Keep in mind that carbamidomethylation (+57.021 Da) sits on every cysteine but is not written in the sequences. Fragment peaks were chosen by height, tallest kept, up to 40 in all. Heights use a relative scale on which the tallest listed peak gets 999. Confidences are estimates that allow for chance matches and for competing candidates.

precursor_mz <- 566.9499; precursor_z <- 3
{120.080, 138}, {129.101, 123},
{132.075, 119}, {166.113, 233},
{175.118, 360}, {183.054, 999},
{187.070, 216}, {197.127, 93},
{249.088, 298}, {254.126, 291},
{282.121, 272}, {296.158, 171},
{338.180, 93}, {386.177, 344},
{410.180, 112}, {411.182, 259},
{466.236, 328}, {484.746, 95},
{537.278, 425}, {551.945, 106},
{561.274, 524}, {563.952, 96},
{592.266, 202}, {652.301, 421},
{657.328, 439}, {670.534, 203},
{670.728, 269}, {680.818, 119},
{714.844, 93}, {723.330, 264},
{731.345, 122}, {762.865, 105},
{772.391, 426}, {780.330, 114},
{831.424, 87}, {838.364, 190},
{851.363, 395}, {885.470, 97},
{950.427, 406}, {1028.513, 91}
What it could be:
1) NRDPFTHLEEERR: very strong
Formula: C71H111N25O24
Intensity explained: 29%
Backbone bonds with an ion: 6 of 12
Source protein: Septin (unc-59, Q9U334)
Protein positions: 324-336
Species: Caenorhabditis elegans
Neutral mass: 1697.828 Da
Stretches of unproven order: N1-R2, P4-T6, L8-E11
Matched peaks:
{120.080, 138} imm F, {129.101, 123} ?,
{132.075, 119} ?, {166.113, 233} y_2^2,
{175.118, 360} y_1, {183.054, 999} ?,
{187.070, 216} ?, {197.127, 93} ?,
{249.088, 298} ?, {254.126, 291} b_2-NH3,
{282.121, 272} ?, {296.158, 171} ?,
{338.180, 93} ?, {386.177, 344} b_3,
{410.180, 112} ?, {411.182, 259} ?,
{466.236, 328} ?, {484.746, 95} y_7^2,
{537.278, 425} ?, {551.945, 106} ?,
{561.274, 524} precursor-NH3^3, {563.952, 96} ?,
{592.266, 202} ?, {652.301, 421} ?,
{657.328, 439} y_10^2, {670.534, 203} ?,
{670.728, 269} ?, {680.818, 119} ?,
{714.844, 93} y_11^2, {723.330, 264} ?,
{731.345, 122} b_6, {762.865, 105} b_12^2,
{772.391, 426} ?, {780.330, 114} ?,
{831.424, 87} y_6, {838.364, 190} ?,
{851.363, 395} ?, {885.470, 97} ?,
{950.427, 406} ?, {1028.513, 91} ?

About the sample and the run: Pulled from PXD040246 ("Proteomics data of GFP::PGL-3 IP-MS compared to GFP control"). In terms of species, the sample is from Caenorhabditis elegans. Conditions of this sample: material: embryos; treatment: heat stress (26 °C); extract: GFP-Trap immunoprecipitation. The protease here was trypsin. The instrument in this experiment was Orbitrap Exploris 480; ions were fragmented by HCD.